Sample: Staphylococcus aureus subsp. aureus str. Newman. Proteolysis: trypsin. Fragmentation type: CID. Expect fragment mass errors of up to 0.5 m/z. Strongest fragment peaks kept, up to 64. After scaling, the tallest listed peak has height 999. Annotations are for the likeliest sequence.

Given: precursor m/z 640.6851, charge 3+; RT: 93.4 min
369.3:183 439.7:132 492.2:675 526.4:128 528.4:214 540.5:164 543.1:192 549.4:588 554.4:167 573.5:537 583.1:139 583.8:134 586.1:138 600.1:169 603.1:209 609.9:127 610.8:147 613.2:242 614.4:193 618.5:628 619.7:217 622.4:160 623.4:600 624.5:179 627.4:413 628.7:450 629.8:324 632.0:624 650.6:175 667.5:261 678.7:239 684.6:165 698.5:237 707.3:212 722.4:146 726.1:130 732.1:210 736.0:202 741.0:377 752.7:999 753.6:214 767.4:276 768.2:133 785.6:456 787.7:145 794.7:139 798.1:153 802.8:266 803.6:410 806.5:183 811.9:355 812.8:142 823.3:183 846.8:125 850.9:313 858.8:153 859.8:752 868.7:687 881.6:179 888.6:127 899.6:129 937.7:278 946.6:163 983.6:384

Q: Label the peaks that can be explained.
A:
y4	526.4
y6	698.5
y7	785.6
y9	983.6
y9++	492.2
y10++	549.4
y12++	627.4
y14++	741.0
b4	369.3
b6	554.4
b7	667.5
b10	937.7
b13-H2O++	603.1
y16++ or b17++	811.9
y17++ or b18++	868.7

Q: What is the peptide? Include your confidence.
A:
#1 AIIAANLGVNPTSDGEVIR[+10.0083]	99%

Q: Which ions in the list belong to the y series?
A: y4, y6, y7, y9, y10, y12 and y14.

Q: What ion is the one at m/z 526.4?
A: The ion y4 accounts for m/z 526.4: the last 4 residues (EVIR), charge 1+.

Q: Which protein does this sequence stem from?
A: Ribosome-recycling factor (frr, A6QGF9), residues 80 to 98.